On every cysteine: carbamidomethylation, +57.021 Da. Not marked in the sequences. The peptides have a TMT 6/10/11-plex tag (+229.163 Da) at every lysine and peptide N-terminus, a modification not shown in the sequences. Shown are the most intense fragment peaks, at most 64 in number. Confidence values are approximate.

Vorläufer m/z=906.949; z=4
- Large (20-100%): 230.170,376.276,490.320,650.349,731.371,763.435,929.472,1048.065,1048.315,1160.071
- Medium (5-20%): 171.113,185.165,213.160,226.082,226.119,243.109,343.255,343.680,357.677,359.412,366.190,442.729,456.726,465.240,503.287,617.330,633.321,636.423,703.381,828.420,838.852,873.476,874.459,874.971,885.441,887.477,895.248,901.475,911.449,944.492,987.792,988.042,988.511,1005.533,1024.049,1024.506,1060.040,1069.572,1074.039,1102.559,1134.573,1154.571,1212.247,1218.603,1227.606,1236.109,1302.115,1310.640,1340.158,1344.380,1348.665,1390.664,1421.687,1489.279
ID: LCNNPTPQFGGKDCVGDATENQICNK
Assignment confidence: 0.99
Chemical formula: C143[13C]12H249N40[15N]3O50S3
Explained intensity: 72%
Cleavages seen: 18 of 25
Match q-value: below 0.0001
Source protein: Thrombospondin 1 (THBS1, A0ABI7YQD1)
Identified fragments: 376.276 = y1, 490.320 = y2, 650.349 = y3, 763.435 = y4, 1005.533 = y6, 1134.573 = y7, 1421.687 = y10, 1236.109 = y18(2+), 1348.665 = y20(2+), 343.255 = b1, 503.287 = b2, 617.330 = b3, 731.371 = b4, 828.420 = b5, 929.472 = b6, 1154.571 = b8, 944.492 = b13(2+), 1024.506 = b14(2+), 1074.039 = b15(2+), 1102.559 = b16(2+), 1160.071 = b17(2+), 1310.640 = b20(2+), 633.321 = y3-NH3, 874.459 = y5-NH3, 988.511 = y6-NH3, 1218.603 = y8-NH3, 1227.606 = y18-NH3(2+), 1340.158 = y20-NH3(2+), 1390.664 = y21-NH3(2+), 911.449 = b6-H2O, 1302.115 = b20-NH3(2+), 703.381 = a4, 901.475 = a6, 226.119 = internal-PQ, 243.109 = internal-NQ, 230.170 = intact tag

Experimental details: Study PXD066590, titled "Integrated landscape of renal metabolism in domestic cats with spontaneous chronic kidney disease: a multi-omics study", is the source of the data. The sample was prepared from Felis catus. Conditions of this sample: material: kidney medulla. The protease here was trypsin. Instrument for these spectra: Orbitrap Fusion Lumos.